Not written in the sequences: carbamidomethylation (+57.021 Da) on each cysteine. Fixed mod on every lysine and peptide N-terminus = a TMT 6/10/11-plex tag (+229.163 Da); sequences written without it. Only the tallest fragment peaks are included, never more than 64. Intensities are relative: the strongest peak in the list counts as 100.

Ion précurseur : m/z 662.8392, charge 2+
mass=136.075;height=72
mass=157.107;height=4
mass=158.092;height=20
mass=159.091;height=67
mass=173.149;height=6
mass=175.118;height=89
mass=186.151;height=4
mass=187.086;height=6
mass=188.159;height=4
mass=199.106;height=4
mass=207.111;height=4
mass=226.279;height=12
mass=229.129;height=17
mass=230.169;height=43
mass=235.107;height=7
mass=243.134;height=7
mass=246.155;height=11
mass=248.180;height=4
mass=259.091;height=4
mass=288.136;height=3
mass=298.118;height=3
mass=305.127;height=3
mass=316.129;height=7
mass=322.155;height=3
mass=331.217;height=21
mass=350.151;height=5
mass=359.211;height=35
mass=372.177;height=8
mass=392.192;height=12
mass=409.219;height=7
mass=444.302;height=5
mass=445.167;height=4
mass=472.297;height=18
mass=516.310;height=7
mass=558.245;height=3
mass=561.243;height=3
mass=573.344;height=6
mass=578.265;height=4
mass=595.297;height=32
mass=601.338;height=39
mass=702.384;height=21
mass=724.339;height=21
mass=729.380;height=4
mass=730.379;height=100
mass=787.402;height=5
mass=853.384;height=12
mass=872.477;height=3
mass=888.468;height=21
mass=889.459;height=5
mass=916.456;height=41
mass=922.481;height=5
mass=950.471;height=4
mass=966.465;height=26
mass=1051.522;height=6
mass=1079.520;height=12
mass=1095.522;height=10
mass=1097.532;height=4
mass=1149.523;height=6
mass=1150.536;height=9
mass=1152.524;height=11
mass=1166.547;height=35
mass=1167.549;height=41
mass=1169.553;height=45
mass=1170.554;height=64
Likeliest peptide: ELEEWYAR
Assignment confidence: very strong
Lower-ranked matches: none found
Mods: only the fixed ones; Chemical formula: C58[13C]4H90N13[15N]O18; Precursor mass error: -1.8 ppm; Backbone bonds with an ion: 7 of 7; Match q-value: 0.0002; Taxon: Homo sapiens
Identified fragments: 175.118: y1, 246.155: y2, 409.219: y3, 595.297: y4, 724.339: y5, 853.384: y6, 966.465: y7, 359.211: b1, 472.297: b2, 601.338: b3, 730.379: b4, 916.456: b5, 1079.520: b6, 157.107: y1-H2O, 158.092: y1-NH3, 229.129: y2-NH3, 392.192: y3-NH3, 578.265: y4-NH3, 331.217: a1, 444.302: a2, 573.344: a3, 702.384: a4, 888.468: a5, 1051.522: a6, 207.111: int YA-CO, 235.107: int YA, 243.134: int LE, 259.091: int EE, 288.136: int EW-CO, 298.118: int EW-H2O, 316.129: int EW, 322.155: int WY-CO, 350.151: int WY, 372.177: int LEE, 136.075: Y immonium, 159.091: W immonium, 230.169: intact tag

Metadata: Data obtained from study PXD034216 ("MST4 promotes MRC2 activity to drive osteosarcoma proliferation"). In terms of species, the sample is from Homo sapiens. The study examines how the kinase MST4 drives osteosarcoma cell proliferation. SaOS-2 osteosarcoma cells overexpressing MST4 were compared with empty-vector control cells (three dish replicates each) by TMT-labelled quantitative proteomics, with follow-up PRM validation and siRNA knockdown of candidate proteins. Conditions of this sample: strain: SaOS-2; material: osteosarcoma cells; tmt mix: MST4 overexpression and empty vector control, three replicates each. Cleaved with trypsin. Data were collected with HCD fragmentation on Orbitrap Fusion.